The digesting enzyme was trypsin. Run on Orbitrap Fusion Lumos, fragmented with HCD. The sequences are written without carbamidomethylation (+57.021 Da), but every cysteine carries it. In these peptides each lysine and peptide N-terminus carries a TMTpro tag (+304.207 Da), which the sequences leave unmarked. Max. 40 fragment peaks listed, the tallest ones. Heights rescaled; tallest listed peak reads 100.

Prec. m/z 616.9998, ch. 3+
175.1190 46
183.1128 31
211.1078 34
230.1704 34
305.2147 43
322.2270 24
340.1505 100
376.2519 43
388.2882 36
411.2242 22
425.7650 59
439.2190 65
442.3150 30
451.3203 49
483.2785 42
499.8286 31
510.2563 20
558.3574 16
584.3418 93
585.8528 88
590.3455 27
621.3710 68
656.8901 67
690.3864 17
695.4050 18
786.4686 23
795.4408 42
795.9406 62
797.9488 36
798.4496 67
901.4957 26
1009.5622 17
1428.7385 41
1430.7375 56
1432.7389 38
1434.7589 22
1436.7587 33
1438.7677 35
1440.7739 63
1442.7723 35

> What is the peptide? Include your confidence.
ALS[+79.9663]LDDKGWR
Probability: 0.99

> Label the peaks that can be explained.
175.12 -> y1+, 305.21 -> intact tag, 376.25 -> b1+, 425.77 -> y4++, 483.28 -> y5++, 558.36 -> b3-H3PO4+, 584.34 -> precursor-H3PO4+++, 786.47 -> b5-H3PO4+, 901.50 -> b6-H3PO4+

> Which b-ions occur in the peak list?
b1.

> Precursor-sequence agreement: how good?
Calculated m/z: 617.0003; error: -0.9 ppm.